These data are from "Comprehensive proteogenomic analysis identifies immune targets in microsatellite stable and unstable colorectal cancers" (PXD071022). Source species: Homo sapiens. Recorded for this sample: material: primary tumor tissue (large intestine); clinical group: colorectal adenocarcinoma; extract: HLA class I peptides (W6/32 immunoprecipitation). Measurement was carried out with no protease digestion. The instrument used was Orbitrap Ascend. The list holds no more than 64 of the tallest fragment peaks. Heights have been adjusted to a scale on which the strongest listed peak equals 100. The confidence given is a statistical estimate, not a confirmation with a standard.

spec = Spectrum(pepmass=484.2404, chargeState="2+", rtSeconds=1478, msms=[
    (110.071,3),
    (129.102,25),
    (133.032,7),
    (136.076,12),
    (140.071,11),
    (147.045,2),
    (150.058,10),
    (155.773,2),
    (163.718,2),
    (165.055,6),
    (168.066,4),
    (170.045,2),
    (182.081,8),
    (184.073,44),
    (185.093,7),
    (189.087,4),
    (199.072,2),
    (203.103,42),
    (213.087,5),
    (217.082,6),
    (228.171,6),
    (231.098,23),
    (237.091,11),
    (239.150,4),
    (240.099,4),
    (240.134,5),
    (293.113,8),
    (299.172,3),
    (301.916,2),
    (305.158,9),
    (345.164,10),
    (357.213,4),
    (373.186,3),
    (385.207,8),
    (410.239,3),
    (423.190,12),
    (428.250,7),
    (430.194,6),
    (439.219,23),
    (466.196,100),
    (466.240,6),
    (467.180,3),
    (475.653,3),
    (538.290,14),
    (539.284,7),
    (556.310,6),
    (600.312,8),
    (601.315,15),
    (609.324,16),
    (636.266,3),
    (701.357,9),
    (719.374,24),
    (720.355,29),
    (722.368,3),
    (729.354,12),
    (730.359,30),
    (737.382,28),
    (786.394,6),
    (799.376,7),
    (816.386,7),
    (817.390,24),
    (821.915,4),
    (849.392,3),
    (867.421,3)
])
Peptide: TEQAVKEY [confident, 99%]
Elemental formula: C42H66N10O16
Mass error: +0.4 ppm
Cleavages seen: 5 of 7
Protein match: Mth938 domain-containing protein (AAMDC, Q9H7C9)
Position in protein: 97-104
Stretches of unproven order: T1-E2, K6-E7
Marked peaks: 182.081 is y1, 439.219 is y3, 538.290 is y4, 609.324 is y5, 737.382 is y6, 231.098 is b2, 430.194 is b4, 786.394 is b7, 293.113 is y2-18, 719.374 is y6-18, 720.355 is y6-17, 849.392 is y7-17, 213.087 is b2-18, 203.103 is a2, 299.172 is internal QAV, 357.213 is internal VKE, 428.250 is internal AVKE, 136.076 is immonium Y
Probably co-isolated: SERVQESM, charge 2, m/z 483.22; its peaks: 150.058 is y1, 217.082 is b2, 237.091 is y2, 373.186 is b3, 600.312 is b5, 729.354 is b6, 816.386 is b7